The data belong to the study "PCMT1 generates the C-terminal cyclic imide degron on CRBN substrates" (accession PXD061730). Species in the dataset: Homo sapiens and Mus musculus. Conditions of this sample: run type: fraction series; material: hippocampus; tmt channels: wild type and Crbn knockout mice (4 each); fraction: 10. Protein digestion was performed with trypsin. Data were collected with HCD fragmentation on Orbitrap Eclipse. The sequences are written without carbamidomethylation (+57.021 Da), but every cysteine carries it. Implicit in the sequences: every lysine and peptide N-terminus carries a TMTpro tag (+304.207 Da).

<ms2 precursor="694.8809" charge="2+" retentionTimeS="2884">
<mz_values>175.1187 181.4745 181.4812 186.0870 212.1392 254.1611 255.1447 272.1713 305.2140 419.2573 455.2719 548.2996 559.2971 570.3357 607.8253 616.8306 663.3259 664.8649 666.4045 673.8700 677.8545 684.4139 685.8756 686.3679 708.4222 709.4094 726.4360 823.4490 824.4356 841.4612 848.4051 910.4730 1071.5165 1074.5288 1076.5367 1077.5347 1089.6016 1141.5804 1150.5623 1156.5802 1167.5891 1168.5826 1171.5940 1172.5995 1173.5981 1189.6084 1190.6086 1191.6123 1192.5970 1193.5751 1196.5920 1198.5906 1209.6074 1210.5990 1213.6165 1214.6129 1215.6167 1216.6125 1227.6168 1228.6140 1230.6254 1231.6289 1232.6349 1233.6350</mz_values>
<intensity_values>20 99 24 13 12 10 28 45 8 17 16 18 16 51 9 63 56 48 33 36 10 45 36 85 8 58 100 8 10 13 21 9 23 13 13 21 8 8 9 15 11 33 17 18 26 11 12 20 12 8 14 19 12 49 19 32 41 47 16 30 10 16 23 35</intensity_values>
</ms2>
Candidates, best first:
#1 NEDGQLRPR	very strong
Modified residues: only the fixed ones; Explained intensity: 34%; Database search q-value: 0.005; Observed mass: 1387.747 Da; Stretches of unproven order: G4-Q5, L6-R7
Peak labels:
* 726.4360 = y6
* 686.3679 = prec-NH3 2+
* 709.4094 = y6-NH3
* 663.3259 = b3
* 272.1713 = y2
* 685.8756 = prec-H2O 2+
* 255.1447 = y2-NH3
* 848.4051 = b5
* 175.1187 = y1
* 548.2996 = b2
* 419.2573 = b1
* 559.2971 = b7 2+
* 455.2719 = internal GQLR
* 841.4612 = y7
* 824.4356 = y7-NH3
* 254.1611 = y2-H2O
* 607.8253 = b8 2+
* 305.2140 = cleaved tag
* 823.4490 = y7-H2O